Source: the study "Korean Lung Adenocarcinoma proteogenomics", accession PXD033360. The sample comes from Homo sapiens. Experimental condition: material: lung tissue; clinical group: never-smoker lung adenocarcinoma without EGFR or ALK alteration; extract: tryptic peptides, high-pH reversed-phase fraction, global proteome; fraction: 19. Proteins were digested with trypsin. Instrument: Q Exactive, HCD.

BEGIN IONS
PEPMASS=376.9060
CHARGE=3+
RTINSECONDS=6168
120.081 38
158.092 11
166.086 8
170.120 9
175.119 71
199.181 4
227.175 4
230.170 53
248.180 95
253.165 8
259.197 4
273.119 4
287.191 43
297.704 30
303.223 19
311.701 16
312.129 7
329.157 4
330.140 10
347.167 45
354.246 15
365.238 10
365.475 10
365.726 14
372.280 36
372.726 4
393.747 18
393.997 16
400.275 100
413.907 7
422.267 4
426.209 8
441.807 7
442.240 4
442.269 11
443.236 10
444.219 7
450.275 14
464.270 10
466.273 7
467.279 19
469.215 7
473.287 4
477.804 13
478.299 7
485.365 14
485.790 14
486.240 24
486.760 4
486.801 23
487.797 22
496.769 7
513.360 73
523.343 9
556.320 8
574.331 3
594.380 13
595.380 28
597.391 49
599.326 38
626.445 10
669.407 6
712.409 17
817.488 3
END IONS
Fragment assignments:
m/z 175.119: y1
m/z 347.167: y3
m/z 287.191: b1
m/z 400.275: b2
m/z 513.360: b3
m/z 626.445: b4
m/z 477.804: b7++
m/z 158.092: y1-NH3
m/z 273.119: y2-NH3
m/z 329.157: y3-H2O
m/z 330.140: y3-NH3
m/z 486.240: y4-NH3
m/z 599.326: y5-NH3
m/z 712.409: y6-NH3
m/z 259.197: a1
m/z 372.280: a2
m/z 485.365: a3
m/z 199.181: int. LL-CO
m/z 227.175: int. LL
m/z 442.240: int. LRGD
m/z 230.170: tag ion
Leading candidate: (tmt)-GLLLRGDR
Estimated probability: 99%
Mods: a TMT 6/10/11-plex tag on the N-terminus
Elemental formula: C46[13C]4H90N15[15N]O13
Intensity explained: 48%
Cleavages seen: 6 of 7
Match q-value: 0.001